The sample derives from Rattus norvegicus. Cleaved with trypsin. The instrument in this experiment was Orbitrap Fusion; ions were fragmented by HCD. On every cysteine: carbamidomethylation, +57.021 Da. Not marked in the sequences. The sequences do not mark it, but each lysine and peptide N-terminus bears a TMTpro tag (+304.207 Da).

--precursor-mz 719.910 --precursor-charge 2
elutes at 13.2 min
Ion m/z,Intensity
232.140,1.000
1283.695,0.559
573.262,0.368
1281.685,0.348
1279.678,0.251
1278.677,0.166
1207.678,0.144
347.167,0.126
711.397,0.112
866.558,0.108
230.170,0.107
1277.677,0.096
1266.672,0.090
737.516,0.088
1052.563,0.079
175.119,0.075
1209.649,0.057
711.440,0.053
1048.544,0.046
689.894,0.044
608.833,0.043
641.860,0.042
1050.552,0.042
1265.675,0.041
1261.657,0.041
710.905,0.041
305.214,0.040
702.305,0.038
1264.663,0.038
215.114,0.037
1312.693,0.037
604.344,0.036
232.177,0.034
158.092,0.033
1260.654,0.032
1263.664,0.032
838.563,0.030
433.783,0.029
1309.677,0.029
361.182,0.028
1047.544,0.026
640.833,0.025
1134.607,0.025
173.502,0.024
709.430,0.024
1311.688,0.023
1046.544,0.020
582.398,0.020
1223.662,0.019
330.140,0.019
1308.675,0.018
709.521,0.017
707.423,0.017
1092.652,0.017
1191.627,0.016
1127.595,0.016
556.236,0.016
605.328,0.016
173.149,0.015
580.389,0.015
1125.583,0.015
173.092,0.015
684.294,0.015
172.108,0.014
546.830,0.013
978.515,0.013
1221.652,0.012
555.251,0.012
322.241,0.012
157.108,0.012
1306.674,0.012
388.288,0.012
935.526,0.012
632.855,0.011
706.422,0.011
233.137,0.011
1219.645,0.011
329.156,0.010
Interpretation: KEPEDGR 90%
Formula: C49[13C]14H105N13[15N]4O20; Theoretical neutral mass: 1437.8073 Da; Bond coverage: 5 of 6; Protein: Bleomycin hydrolase (Blmh, P70645); Protein positions: 125-131; Species: Rattus norvegicus; Measured neutral mass: 1437.805 Da; Order not shown by the fragments: P3-E4
Interpreted peaks: 157.108 is y1-H2O | 158.092 is y1-NH3 | 175.119 is y1 | 215.114 is y2-NH3 | 232.140 is y2 | 305.214 is intact tag | 329.156 is y3-H2O | 330.140 is y3-NH3 | 347.167 is y3 | 546.830 is b4(2+) | 555.251 is y5-H2O | 556.236 is y5-NH3 | 573.262 is y5 | 604.344 is b5(2+) | 632.855 is b6(2+) | 684.294 is y6-H2O | 702.305 is y6 | 709.521 is a1 | 710.905 is prec-H2O(2+) | 711.397 is prec-NH3(2+) | 737.516 is b1 | 838.563 is a2 | 866.558 is b2 | 1092.652 is b4 | 1207.678 is b5